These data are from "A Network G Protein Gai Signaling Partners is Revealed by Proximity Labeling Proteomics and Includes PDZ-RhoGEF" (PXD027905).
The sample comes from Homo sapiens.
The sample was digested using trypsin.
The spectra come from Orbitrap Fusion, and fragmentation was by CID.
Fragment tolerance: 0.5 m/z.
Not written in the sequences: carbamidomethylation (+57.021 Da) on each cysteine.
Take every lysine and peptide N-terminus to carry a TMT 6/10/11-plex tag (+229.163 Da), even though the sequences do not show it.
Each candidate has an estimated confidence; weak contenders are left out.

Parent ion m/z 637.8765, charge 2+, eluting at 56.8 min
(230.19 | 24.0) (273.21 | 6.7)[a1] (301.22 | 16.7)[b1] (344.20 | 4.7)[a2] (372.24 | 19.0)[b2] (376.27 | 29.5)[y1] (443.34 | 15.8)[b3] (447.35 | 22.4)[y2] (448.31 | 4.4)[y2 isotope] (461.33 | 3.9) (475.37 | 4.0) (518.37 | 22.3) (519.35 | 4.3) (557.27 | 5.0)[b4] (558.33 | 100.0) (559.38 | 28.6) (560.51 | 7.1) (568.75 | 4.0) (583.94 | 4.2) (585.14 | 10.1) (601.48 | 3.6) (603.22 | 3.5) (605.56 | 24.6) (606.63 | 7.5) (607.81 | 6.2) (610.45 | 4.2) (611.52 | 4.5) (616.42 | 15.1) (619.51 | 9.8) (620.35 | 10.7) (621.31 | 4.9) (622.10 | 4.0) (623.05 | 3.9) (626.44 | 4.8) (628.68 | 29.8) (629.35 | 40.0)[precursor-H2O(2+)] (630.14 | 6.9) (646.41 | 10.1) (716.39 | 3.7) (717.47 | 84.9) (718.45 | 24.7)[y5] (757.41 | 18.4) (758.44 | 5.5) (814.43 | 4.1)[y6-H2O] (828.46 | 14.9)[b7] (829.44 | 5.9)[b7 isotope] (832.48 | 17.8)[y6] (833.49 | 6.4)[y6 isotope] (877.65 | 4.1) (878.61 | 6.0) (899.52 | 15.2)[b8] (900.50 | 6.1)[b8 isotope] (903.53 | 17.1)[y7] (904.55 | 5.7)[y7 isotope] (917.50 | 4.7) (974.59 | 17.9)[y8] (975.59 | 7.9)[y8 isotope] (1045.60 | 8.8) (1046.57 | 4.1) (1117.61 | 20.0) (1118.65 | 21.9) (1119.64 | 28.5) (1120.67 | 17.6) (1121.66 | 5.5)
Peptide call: AAANGDVAK (99%)
Precursor error: -0.9 ppm; Matched intensity: 34%; Bonds covered: 6 of 8; Protein's organism: Homo sapiens; Measured neutral mass: 1273.738 Da; Residues whose order the peaks leave open: G5-V7